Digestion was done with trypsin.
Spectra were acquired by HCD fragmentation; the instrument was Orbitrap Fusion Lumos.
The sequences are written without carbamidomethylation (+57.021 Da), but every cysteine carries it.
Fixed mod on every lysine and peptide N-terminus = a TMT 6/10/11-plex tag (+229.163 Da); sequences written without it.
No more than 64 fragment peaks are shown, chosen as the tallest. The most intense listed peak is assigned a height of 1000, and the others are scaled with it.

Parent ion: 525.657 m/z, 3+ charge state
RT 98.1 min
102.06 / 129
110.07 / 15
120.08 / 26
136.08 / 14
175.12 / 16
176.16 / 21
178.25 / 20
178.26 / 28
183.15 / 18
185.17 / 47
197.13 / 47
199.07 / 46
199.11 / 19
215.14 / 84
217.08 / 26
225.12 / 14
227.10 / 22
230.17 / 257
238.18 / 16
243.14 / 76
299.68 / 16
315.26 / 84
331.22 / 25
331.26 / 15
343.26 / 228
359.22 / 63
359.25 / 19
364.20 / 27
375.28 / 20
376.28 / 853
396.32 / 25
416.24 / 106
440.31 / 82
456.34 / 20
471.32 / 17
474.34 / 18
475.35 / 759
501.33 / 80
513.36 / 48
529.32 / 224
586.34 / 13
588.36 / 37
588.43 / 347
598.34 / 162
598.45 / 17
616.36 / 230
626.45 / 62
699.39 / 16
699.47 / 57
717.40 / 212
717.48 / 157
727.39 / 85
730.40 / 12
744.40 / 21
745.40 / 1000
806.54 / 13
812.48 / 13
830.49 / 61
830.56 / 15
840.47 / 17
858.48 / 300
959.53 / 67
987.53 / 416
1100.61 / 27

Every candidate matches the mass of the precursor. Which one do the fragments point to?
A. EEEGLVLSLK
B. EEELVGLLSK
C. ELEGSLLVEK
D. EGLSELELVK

D, sequence EGLSELELVK.

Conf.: 99%
Interpreted peaks: y1 +K at 376.28, y2 +V at 475.35, y2^2 at 238.18, y3 +L at 588.43, y4 +E at 717.48, y5 +L at 830.56, b1 +E at 359.22, b2 +G at 416.24, b3 +L at 529.32, b4 +S at 616.36, b5 +E at 745.40, b6 +L at 858.48, b7 +E at 987.53, b8 +L at 1100.61, y1-NH3 at 359.25, y4-H2O at 699.47, b4-H2O at 598.34, b5-H2O at 727.39, b6-H2O at 840.47, a1 at 331.22, a3 at 501.33, a4 at 588.36, a5 at 717.40, a6 at 830.49, a7 at 959.53, int. SE-H2O at 199.07, int. EL-CO at 215.14, int. SE at 217.08, int. EL-H2O at 225.12, int. EL at 243.14, immonium E at 102.06, tag ion at 230.17